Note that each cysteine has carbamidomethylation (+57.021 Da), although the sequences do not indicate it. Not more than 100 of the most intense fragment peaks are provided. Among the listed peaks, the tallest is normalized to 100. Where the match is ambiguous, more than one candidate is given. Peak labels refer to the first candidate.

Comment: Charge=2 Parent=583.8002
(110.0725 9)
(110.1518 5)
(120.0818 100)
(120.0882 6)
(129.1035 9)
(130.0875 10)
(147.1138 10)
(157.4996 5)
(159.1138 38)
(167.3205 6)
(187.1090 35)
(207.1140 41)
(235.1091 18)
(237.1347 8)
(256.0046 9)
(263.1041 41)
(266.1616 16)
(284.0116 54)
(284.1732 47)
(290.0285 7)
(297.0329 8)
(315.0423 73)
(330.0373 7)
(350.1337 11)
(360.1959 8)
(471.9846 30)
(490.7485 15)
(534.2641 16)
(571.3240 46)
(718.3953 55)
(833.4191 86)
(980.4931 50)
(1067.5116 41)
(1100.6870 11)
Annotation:
147.1138 y1+
284.1732 y2+
571.3240 y5+
718.3953 y6+
833.4191 y7+
980.4931 y8+
490.7485 y8++
534.2641 y9++
187.1090 b2+
129.1035 y1-H2O+
130.0875 y1-NH3+
266.1616 y2-H2O+
159.1138 a2+
207.1140 int SF-CO
235.1091 int SF
237.1347 int VH
263.1041 int FN(+0.98)
110.0725 Imm-H
120.0818 Imm-F
Shortlist:
- VSFN(+0.98)FSTVHK: 0.99
Formula: C54H79N13O16
Precursor mass error: +7.8 ppm
Share of listed intensity explained: 70%
Protein match: Putative C-type lectin-like domain family 1 (CLECL1P, Q8IZS7)
Protein positions: 106-115
Precursor neutral mass: 1165.586 Da

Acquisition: The origin of the sample is Homo sapiens. The data were collected using HCD fragmentation.